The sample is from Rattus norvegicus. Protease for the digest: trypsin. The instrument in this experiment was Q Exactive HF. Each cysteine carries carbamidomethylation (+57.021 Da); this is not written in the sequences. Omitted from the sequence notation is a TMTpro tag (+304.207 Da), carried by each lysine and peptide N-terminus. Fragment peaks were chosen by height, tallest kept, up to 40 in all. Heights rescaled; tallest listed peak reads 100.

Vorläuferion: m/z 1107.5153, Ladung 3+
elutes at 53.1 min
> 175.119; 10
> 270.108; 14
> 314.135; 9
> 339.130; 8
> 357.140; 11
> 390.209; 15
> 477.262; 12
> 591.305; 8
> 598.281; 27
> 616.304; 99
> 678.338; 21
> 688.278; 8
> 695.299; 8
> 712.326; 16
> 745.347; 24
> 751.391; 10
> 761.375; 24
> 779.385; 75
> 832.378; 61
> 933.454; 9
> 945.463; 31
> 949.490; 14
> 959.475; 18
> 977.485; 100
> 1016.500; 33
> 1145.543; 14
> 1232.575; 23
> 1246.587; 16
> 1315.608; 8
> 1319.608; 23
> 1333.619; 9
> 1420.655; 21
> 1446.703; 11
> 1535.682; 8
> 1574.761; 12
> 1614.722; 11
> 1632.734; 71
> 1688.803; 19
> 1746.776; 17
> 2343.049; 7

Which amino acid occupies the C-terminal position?
Arginine (R).

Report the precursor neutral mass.
The m/z less the proton mass (1.00728), all multiplied by 3, is 3319.524 Da.

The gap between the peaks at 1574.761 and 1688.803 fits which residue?
Observed difference: 114.042. Matching residue: asparagine (N). Residue mass: 114.043.

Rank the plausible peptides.
GDGGSTPTPGDSLQNPDTSSEALSEPESQR, probability 99%

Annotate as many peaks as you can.
y1: 175.12
y3: 390.21
y5: 616.30
y6: 745.35
y7: 832.38
y8: 945.46
y9: 1016.50
y10: 1145.54
y11: 1232.58
y12: 1319.61
y13: 1420.66
y14: 1535.68
y15: 1632.73
y16: 1746.78
b2: 477.26
b4: 591.31
b5: 678.34
b6: 779.39
b8: 977.49
b11: 1246.59
b12: 1333.62
b13: 1446.70
b14: 1574.76
b15: 1688.80
y15-18: 1614.72
b6-18: 761.38
b8-18: 959.48
b12-18: 1315.61
a6: 751.39
a8: 949.49
internal-PGD: 270.11
internal-PDT: 314.14
internal-PGDS: 357.14
internal-PGDSLQ: 598.28